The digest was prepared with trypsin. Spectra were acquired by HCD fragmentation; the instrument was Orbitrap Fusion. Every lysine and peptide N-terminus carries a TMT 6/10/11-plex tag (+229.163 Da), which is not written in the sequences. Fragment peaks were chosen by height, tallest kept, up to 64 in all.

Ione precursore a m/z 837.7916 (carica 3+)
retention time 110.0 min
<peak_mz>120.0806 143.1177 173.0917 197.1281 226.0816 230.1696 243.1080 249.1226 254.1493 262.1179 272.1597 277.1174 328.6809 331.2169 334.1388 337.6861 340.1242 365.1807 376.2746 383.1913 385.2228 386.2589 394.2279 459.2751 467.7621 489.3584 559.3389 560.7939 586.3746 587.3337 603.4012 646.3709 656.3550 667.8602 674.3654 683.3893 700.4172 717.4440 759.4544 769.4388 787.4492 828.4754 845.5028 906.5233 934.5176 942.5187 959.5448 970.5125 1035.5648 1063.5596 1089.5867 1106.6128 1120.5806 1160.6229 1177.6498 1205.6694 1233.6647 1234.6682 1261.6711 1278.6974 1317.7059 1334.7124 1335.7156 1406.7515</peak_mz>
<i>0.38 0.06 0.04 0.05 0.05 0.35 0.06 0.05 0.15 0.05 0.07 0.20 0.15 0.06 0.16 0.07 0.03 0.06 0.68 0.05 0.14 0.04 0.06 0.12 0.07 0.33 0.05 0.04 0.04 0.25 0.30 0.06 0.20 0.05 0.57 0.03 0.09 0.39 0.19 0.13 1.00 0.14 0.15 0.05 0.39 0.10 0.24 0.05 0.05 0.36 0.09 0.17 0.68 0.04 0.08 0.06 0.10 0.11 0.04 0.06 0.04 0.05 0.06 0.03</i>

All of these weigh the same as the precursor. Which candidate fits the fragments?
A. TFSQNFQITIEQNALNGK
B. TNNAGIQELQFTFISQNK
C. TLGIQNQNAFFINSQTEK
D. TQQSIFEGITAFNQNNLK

Pick D, TQQSIFEGITAFNQNNLK. Per candidate, the matched b and y ions number 3 for A, 2 for B, 2 for C and 19 for D.

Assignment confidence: high
Peak annotations: 120.0806 = immonium F, 173.0917 = internal-TA, 230.1696 = intact tag, 243.1080 = internal-NQ, 249.1226 = internal-FE-28, 254.1493 = internal-GIT-18, 262.1179 = internal-FN, 272.1597 = internal-GIT, 277.1174 = internal-FE, 331.2169 = b1, 334.1388 = internal-FEG, 376.2746 = y1, 459.2751 = b2, 489.3584 = y2, 559.3389 = a3, 586.3746 = y3-17, 587.3337 = b3, 603.4012 = y3, 646.3709 = a4, 656.3550 = b4-18, 674.3654 = b4, 700.4172 = y4-17, 717.4440 = y4, 759.4544 = a5, 769.4388 = b5-18, 787.4492 = b5, 828.4754 = y5-17, 845.5028 = y5, 906.5233 = a6, 934.5176 = b6, 942.5187 = y6-17, 959.5448 = y6, 1035.5648 = a7, 1063.5596 = b7, 1089.5867 = y7-17, 1106.6128 = y7, 1120.5806 = b8, 1160.6229 = y8-17, 1177.6498 = y8, 1205.6694 = a9, 1233.6647 = b9, 1234.6682 = b9 isotope, 1261.6711 = y9-17, 1278.6974 = y9, 1334.7124 = b10, 1335.7156 = b10 isotope